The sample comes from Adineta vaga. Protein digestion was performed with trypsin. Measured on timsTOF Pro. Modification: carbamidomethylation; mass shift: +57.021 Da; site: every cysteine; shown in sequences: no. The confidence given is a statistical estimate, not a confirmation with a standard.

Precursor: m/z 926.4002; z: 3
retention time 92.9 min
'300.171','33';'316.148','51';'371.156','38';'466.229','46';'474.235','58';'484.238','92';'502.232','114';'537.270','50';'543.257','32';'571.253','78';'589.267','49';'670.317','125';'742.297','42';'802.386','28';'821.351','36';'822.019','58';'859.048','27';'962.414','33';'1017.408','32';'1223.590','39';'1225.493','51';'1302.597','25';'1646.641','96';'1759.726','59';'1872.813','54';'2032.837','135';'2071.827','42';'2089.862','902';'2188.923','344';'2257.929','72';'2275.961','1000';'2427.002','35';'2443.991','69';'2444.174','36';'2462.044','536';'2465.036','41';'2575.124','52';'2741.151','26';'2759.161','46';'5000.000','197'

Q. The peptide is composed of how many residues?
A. Peptide length = 23 residues.

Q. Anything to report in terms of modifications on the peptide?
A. No, none to report.

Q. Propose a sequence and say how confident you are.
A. SDIWSVGCLLYEMCTCQHAFDGK
Confidence in the match: almost certain

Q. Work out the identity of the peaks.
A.
466.23	y4
537.27	y5
802.39	y7
962.41	y8
742.30	y12^2+
1646.64	y13
1759.73	y14
1872.81	y15
2032.84	y16
2089.86	y17
2188.92	y18
2275.96	y19
2462.04	y20
821.35	y20^3+
2575.12	y21
859.05	y21^3+
316.15	b3
502.23	b4
589.27	b5
2257.93	y19-H2O
571.25	b5-H2O
670.32	b6-H2O
474.24	a4
300.17	int(IW)